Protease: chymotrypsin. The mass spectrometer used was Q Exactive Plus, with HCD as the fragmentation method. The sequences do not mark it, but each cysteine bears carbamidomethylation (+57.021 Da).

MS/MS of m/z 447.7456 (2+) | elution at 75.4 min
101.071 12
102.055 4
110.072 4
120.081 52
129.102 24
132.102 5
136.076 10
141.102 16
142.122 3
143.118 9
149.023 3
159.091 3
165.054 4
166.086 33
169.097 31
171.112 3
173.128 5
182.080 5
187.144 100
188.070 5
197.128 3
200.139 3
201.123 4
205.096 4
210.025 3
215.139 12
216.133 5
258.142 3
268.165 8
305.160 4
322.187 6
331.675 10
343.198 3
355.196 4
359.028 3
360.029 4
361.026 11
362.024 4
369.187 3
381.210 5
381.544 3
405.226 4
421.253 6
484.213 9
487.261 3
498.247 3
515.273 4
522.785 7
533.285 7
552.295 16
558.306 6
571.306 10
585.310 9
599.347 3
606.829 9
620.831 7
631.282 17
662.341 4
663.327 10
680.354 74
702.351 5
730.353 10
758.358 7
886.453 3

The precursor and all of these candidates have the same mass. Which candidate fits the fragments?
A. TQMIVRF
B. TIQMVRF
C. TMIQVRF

Selected: B, TIQMVRF.

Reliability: 99%
Assigned peaks: immonium Q = 101.07; immonium F = 120.08; y_1 = 166.09; a_2 = 187.14; b_2-18 = 197.13; b_2 = 215.14; y_2-17 = 305.16; y_2 = 322.19; b_3 = 343.20; y_3 = 421.25; QMVR internal = 515.27; y_4 = 552.30; y_5-17 = 663.33; y_5 = 680.35
Likely interfering peptide: RPDDFVF/2 at m/z 448.22, with b_3 = 369.19; b_4 = 484.21; b_5 = 631.28; b_6 = 730.35